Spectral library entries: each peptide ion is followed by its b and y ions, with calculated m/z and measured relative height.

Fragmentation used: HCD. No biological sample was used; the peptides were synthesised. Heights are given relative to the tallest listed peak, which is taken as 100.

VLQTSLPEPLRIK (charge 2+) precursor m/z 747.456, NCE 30
147.113:3 <y1>
213.160:8 <b2>
260.197:1 <y2>
341.218:11 <b3>
416.298:2 <y3>
426.769:2 <y7++>
442.266:5 <b4>
529.298:4 <b5>
577.351:2 <y10++>
626.435:16 <y5>
641.380:11 <y11++>
642.382:5 <b6>
697.922:7 <y12++>
755.477:4 <y6>
852.530:100 <y7>
965.614:14 <y8>
1052.646:19 <y9>
1153.694:22 <y10>
1281.753:6 <y11>

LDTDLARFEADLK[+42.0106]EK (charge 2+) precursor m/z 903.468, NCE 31
147.113:22 <y1>
229.118:5 <b2>
276.155:34 <y2>
445.193:5 <b4>
446.261:34 <y3>
559.345:38 <y4>
624.833:3 <y10++>
674.372:4 <y5>
681.375:45 <y11++>
745.409:6 <y6>
789.412:70 <y13++>
1021.520:5 <y8>
1061.526:15 <b9>
1132.563:14 <b10>
1247.590:100 <b11>
1360.674:32 <b12>
1530.780:25 <b13>
1659.822:16 <b14>

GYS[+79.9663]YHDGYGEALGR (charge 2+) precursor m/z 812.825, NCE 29
175.119:10 <y1>
221.092:3 <b2>
232.140:17 <y2>
345.224:10 <y3>
388.090:5 <b3>
416.262:21 <y4>
537.752:66 <y10++>
545.304:6 <y5>
602.326:39 <y6>
619.283:91 <y11++>
688.213:7 <b5>
702.783:12 <y12++>
765.389:16 <y7>
803.240:9 <b6>
822.410:79 <y8>
937.437:100 <y9>
1023.324:4 <b8>
1074.496:57 <y10>
1237.560:28 <y11>

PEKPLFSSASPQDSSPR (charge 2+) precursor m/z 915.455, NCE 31
175.119:8 <y1>
227.103:37 <b2>
355.198:34 <b3>
446.236:29 <y4>
565.334:11 <b5>
738.360:16 <y14++>
786.374:24 <y7>
802.407:45 <y15++>
873.406:21 <y8>
944.443:11 <y9>
1031.475:26 <y10>
1118.507:89 <y11>
1265.576:24 <y12>
1378.660:8 <y13>
1475.713:100 <y14>

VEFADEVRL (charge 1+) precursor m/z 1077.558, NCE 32
229.118:22 <b2>
376.187:14 <b3>
387.271:47 <y3>
516.314:100 <y4>
562.251:25 <b5>
631.341:7 <y5>
691.293:18 <b6>
790.362:8 <b7>
849.446:64 <y7>
946.463:17 <b8>

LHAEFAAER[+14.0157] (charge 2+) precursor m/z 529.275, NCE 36
189.135:23 <y1>
226.119:1 <b4++>
251.150:62 <b2>
318.177:1 <y2>
322.187:14 <b3>
389.214:3 <y3>
451.230:2 <b4>
460.251:8 <y4>
472.733:35 <y8++>
607.320:22 <y5>
736.362:35 <y6>
807.400:100 <y7>
944.458:2 <y8>

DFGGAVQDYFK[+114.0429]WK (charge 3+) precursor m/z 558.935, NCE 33
147.113:24 <y1>
263.103:51 <b2>
288.169:5 <y3++>
320.124:11 <b3>
333.192:58 <y2>
361.703:4 <y4++>
377.146:10 <b4>
448.183:43 <b5>
547.251:17 <b6>
564.777:10 <y7++>
575.330:80 <y3>
614.311:10 <y8++>
649.830:8 <y9++>
675.310:4 <b7>
706.852:11 <y11++>
722.398:94 <y4>
790.337:6 <b8>
885.462:53 <y5>
1000.489:100 <y6>
1128.547:69 <y7>
1227.616:6 <y8>

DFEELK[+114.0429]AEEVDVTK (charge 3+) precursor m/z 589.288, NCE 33
147.113:22 <y1>
248.160:50 <y2>
263.103:52 <b2>
281.166:3 <y5++>
347.229:29 <y3>
392.145:24 <b3>
462.256:48 <y4>
521.188:24 <b4>
561.324:42 <y5>
566.796:34 <y9++>
623.338:22 <y10++>
634.272:8 <b5>
690.367:60 <y6>
752.380:5 <y12++>
819.409:58 <y7>
876.410:5 <b6>
890.447:100 <y8>
947.447:4 <b7>
1132.584:14 <y9>
1245.668:4 <y10>

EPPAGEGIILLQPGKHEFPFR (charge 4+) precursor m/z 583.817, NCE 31
175.119:6 <y1>
227.103:3 <b2>
372.198:2 <y9+++>
416.709:7 <y6++>
419.240:11 <y3>
480.756:2 <y7++>
490.273:3 <y12+++>
509.267:5 <y8++>
527.968:4 <y13+++>
557.793:100 <y9++>
566.309:14 <y4>
584.670:3 <y15+++>
621.823:6 <y10++>
646.691:3 <y17+++>
670.370:3 <y18+++>
678.365:35 <y11++>
695.351:10 <y5>
702.721:60 <y19+++>
734.907:45 <y12++>
791.449:41 <y13++>
832.410:18 <y6>
847.991:5 <y14++>
864.446:5 <b9>
876.501:17 <y15++>
941.023:3 <y16++>
960.505:2 <y7>
969.533:19 <y17++>
977.530:3 <b10>
1005.052:10 <y18++>
1006.036:7 <b19++>
1017.526:3 <y8>
1114.579:33 <y9>
1242.638:5 <y10>
1355.722:3 <y11>

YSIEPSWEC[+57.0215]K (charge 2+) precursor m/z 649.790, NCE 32
147.113:3 <y1>
251.103:27 <b2>
307.143:23 <y2>
364.187:4 <b3>
403.679:16 <y6++>
436.186:10 <y3>
493.229:4 <b4>
622.265:9 <y4>
709.297:10 <y5>
806.350:100 <y6>
935.393:17 <y7>
1048.477:11 <y8>
1135.509:10 <y9>

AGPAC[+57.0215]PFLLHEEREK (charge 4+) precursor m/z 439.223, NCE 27
129.066:11 <b2>
147.113:3 <y1>
226.119:13 <b3>
281.153:4 <y4++>
297.156:16 <b4>
414.204:41 <y6++>
432.257:1 <y3>
433.235:23 <y10+++>
457.186:9 <b5>
470.746:40 <y7++>
486.578:12 <y11+++>
527.288:56 <y8++>
542.608:40 <y13+++>
554.239:3 <b6>
561.299:6 <y4>
561.615:7 <y14+++>
600.822:24 <y9++>
649.349:100 <y10++>
690.342:15 <y5>
701.308:3 <b7>
729.364:18 <y11++>
764.882:17 <y12++>
827.401:16 <y6>
940.485:8 <y7>
1053.569:3 <y8>